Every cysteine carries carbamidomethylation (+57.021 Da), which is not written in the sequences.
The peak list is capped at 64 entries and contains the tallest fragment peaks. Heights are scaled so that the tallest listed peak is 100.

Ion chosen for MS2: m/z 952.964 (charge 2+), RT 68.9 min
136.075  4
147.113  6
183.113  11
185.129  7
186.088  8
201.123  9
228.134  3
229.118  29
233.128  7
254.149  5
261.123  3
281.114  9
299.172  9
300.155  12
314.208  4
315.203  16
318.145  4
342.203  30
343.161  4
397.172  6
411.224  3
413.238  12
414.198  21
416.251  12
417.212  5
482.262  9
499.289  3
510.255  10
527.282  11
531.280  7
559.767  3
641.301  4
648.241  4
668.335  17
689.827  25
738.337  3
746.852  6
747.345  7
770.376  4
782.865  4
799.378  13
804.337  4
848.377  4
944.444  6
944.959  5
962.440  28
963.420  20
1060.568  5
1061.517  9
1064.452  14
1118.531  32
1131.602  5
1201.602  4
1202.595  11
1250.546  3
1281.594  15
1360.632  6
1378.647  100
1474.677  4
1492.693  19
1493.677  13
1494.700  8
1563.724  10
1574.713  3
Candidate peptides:
  IDIANPYGVYMHDTPAK (prob. 99%)
Modifications: none; Molecular formula: C86H129N21O26S; Matched intensity: 76%; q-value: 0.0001; Measured neutral mass: 1903.913 Da
Explained peaks:
136.08 imm(Y)
147.11 y1
185.13 int IA
186.09 int AN
201.12 a2
229.12 b2
233.13 int PY-CO
261.12 int PY
299.17 int IAN
300.16 int DIA
314.21 a3
315.20 y3
318.15 int PYG
342.20 b3
413.24 b4
414.20 int DIAN
416.25 y4
417.21 int PYGV
499.29 a5
510.26 b5-NH3
527.28 b5
531.28 y5
559.77 y10²⁺
641.30 y11²⁺
668.34 y6
689.83 y12²⁺
738.34 y13-NH3²⁺
746.85 y13²⁺
770.38 b7-NH3
799.38 y7
944.44 parent-NH3²⁺
962.44 y8
1061.52 y9
1118.53 y10
1281.59 y11
1360.63 y12-H2O
1378.65 y12
1474.68 y13-H2O
1492.69 y13
1563.72 y14

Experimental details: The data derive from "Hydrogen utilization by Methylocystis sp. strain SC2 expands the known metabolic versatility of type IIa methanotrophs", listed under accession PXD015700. Sample origin: Methylocystis hydrogenophila. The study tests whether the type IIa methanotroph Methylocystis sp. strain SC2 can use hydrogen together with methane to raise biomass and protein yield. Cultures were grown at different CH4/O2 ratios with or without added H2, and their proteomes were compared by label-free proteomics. Sample details: strain: SC2; material: cells. Proteolysis: trypsin. Note that the instrument was Q Exactive.